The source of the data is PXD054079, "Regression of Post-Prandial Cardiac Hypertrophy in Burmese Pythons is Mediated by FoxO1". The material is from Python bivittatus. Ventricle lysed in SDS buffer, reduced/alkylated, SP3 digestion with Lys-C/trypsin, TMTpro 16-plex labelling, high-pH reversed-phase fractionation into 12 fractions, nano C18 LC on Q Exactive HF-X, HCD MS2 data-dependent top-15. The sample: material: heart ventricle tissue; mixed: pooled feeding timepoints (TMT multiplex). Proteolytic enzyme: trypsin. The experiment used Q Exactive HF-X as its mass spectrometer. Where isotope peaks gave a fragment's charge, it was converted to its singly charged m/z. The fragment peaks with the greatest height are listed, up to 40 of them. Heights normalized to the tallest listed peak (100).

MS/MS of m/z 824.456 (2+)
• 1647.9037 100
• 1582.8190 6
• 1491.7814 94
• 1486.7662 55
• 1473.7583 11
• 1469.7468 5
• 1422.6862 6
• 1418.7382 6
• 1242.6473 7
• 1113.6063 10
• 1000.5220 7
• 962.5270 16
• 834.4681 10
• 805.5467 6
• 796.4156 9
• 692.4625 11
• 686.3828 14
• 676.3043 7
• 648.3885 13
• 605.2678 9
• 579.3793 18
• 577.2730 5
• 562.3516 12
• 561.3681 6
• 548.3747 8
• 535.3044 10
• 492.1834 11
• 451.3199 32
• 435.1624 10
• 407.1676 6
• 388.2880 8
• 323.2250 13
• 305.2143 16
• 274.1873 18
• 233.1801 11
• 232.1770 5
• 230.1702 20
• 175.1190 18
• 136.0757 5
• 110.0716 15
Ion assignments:
y1 175.1190
y2 274.1873
y6 686.3828
y8 1000.5220
y9 1113.6063
y10 1242.6473
b2 535.3044
b3 648.3885
b4 834.4681
b5 962.5270
prec 1647.9037
tag ion 305.2143
Proposed sequence: (+304.21)-TELWQPSVEVR (prob. 0.99)
Molecular formula: C68[13C]7H119N17[15N]2O22
Theoretical neutral mass: 1646.8953 Da
Share of listed intensity explained: 37%
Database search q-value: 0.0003
Protein: Supervillin isoform X1 (SVIL, A0A9F5IXR4)
Residues: 997-1007
Taxon: Python bivittatus
Precursor neutral mass: 1646.897 Da